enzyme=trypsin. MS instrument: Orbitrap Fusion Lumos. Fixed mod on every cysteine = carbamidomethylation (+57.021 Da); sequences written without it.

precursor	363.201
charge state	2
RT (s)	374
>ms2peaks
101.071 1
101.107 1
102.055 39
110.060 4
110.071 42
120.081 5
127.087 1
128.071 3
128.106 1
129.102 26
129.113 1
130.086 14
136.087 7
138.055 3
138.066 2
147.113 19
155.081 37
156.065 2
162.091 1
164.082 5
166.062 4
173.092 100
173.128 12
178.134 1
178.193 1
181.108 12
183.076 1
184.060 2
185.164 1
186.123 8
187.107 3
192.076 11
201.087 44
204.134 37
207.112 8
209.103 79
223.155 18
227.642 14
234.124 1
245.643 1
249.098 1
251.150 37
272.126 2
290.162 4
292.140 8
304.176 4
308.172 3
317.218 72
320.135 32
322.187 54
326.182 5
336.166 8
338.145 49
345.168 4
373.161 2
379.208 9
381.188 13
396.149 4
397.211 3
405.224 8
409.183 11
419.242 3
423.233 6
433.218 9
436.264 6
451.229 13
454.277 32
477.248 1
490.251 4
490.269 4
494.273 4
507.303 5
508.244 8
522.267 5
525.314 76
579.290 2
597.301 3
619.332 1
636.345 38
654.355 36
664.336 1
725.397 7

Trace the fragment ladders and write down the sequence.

The neutral mass is 724.387 Da for the 2+ precursor at m/z 363.201.

y-ion ladder, read starting at the C-terminus, from H2O plus a proton (19.018):
y1 147.113: +128.095 = K
y3 317.218: +170.105 = possibly A + V, or G + L/I (order not shown)
y5 525.314: +208.096 = possibly A + H (order not shown)
y6 654.355: +129.041 = E
Taking the last y ion from MH+ leaves 71.04 = A

b series (read from the N-terminus; start 1.007, a proton):
b2 201.087: +200.080 = possibly A + E (order not shown)
b3 338.145: +137.058 = H
b4 409.183: +71.038 = A
b6 579.290: +170.107 = possibly A + V, or G + L/I (order not shown)
Spacing between the final b ion and MH+ minus water: 128.09 = K

So far the sequence reads AEHA{170.107}K, with masses in place of the unread parts.

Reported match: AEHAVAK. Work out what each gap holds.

170.107 = VA (calculated 170.106)
Its calculated mass is 724.387 Da, and the precursor gives 724.387.

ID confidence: high, 98%
Marked peaks: {"imm K": 101.11, "imm E": 102.06, "imm H": 110.07, "y1-H2O+": 129.10, "y1-NH3+": 130.09, "y1+": 147.11, "a2+": 173.09, "int. HA-CO": 181.11, "b2-H2O+": 183.08, "b2+": 201.09, "int. HA": 209.10, "int. HAV": 308.17, "y3+": 317.22, "b3-H2O+": 320.14, "b3+": 338.15, "int. HAVA": 379.21, "a4+": 381.19, "b4+": 409.18, "y5+": 525.31, "b6+": 579.29, "y6-H2O+": 636.35, "y6+": 654.36, "parent+": 725.40}